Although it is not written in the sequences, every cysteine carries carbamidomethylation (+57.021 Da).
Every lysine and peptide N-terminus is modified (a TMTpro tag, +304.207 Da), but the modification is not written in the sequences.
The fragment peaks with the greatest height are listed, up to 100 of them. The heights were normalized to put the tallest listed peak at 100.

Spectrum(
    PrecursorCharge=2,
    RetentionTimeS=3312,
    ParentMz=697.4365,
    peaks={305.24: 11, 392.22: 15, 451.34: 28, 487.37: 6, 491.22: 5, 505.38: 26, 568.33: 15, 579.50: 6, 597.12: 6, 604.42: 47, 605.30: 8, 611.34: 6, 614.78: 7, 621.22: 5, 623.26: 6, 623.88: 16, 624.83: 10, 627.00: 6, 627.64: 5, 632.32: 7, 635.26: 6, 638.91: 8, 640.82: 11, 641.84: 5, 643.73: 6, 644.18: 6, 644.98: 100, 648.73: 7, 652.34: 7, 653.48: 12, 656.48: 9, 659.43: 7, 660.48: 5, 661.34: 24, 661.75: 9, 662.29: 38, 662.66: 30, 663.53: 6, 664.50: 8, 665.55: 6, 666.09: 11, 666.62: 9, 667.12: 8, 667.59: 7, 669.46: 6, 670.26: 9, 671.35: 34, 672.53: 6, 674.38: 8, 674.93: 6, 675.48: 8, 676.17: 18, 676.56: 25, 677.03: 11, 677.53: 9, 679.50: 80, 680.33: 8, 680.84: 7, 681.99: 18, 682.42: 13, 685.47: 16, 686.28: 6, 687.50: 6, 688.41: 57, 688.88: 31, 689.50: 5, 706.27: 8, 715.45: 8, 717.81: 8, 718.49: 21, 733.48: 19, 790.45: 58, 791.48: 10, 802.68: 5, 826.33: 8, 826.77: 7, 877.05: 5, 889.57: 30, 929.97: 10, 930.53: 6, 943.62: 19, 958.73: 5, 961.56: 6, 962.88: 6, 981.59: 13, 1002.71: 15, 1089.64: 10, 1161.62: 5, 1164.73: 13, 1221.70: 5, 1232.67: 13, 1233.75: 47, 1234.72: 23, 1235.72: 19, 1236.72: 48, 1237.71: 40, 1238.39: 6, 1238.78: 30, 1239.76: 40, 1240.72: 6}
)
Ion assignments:
- 451.34: y1+
- 579.50: y2+
- 676.56: y3+
- 733.48: y4+
- 790.45: y5+
- 889.57: y6+
- 1002.71: y7+
- 392.22: b1+
- 505.38: b2+
- 604.42: b3+
- 661.34: b4+
- 718.49: b5+
- 943.62: b7+
- 659.43: y3-NH3+
- 715.45: y4-H2O+
- 487.37: b2-H2O+
- 688.41: precursor-H2O++
- 605.30: b3+ isotope
- 791.48: y5+ isotope
First choice: SIVGGPQK, 0.99
Calculated mass: 1392.8586 Da; Mass error: -0.1 ppm; Cleavages seen: 7 of 7; Termini: one end was not made by the enzyme

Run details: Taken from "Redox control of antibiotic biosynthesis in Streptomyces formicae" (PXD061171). The biological material was derived from Streptomyces formicae. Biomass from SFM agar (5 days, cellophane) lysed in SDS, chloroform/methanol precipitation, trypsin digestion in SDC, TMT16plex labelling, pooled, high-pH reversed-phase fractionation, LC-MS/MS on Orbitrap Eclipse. Sample conditions: material: whole-cell biomass; medium: SFM agar; time: 5 days growth. Proteins were subjected to digestion with trypsin. Measured on Orbitrap Eclipse (CID). Fragment m/z values are accurate only to about 0.5.